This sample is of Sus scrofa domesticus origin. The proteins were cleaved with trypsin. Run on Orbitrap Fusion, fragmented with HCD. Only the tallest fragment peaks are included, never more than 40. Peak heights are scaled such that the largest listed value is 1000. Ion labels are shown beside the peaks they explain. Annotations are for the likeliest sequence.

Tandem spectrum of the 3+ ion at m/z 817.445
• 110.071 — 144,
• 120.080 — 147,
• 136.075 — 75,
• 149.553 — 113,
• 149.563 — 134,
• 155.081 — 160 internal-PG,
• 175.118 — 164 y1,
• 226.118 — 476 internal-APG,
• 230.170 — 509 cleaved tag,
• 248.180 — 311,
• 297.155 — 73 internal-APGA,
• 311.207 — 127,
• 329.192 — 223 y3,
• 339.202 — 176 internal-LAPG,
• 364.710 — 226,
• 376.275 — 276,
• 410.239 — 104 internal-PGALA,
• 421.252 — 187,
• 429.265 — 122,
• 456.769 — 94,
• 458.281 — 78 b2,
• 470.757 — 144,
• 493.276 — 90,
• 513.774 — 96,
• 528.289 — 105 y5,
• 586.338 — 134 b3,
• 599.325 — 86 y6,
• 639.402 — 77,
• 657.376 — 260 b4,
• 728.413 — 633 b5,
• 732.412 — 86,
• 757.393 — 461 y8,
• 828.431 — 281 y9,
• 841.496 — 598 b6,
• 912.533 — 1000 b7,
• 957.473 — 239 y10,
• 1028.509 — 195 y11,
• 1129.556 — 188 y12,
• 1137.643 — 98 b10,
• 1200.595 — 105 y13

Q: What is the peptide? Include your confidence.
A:
1. (+229.16)-DLQAALAPGALATAEAGTAAQGPR [99%]

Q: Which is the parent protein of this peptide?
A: GTP-binding protein (RRAD, A0A8D1S6S0), residues 46 to 69.

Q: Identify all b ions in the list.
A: b2, b3, b4, b5, b6, b7 and b10.